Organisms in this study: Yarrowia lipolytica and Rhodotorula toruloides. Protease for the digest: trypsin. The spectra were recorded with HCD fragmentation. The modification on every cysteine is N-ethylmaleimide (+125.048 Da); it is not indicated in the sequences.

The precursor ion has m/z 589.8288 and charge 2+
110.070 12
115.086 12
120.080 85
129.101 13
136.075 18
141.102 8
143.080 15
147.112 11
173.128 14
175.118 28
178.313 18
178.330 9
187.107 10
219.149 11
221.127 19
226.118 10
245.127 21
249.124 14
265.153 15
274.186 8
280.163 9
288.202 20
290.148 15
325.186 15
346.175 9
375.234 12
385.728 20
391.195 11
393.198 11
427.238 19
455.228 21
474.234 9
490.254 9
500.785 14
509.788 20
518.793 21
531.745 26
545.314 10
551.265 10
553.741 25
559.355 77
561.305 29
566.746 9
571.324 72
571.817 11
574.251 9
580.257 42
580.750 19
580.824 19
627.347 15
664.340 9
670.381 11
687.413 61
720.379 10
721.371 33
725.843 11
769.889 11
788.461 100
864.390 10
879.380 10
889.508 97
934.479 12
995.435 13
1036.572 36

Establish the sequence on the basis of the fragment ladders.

Given a precursor m/z of 589.8288 and a charge of 2+, the neutral mass equals 1177.643 Da.

y series, read from the C-terminus, starting from water plus a proton (19.018):
y1 175.118: +156.100 = R
y2 288.202: +113.084 = L/I
y? 559.355: +271.153 = an open gap
y? 687.413: +128.058 = Q
y? 788.461: +101.048 = T
y? 889.508: +101.047 = T
y? 1036.572: +147.064 = F
From the last y ion to the whole peptide (MH+): 142.08 = a gap consistent with A + A

b ladder (N-terminus first), start = proton (1.007):
b2 143.080: +142.073 = a gap consistent with A + A
b3 290.148: +147.068 = F
b4 391.195: +101.047 = T

So far the sequence reads [gap 142.073]FTTQ[gap 271.153]LR, with masses in place of the unread parts. Any L could be I.

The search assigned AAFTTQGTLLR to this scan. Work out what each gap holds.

142.073 = AA (calculated 142.074)
271.153 = GTL (calculated 271.153)
The peptide's calculated mass is 1177.646 Da.

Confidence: high
Fragment matches:
a2: 115.086
Imm-F: 120.080
b2: 143.080
y1: 175.118
int FT-CO: 221.127
int FT: 249.124
y2: 288.202
b3: 290.148
y7-H2O++: 385.728
b4: 391.195
b5-H2O: 474.234
y9-H2O++: 509.788
y9++: 518.793
y10-H2O++: 545.314
y5: 559.355
precursor-H2O++: 580.824
y6-NH3: 670.381
y6: 687.413
y7: 788.461
y8: 889.508
y9: 1036.572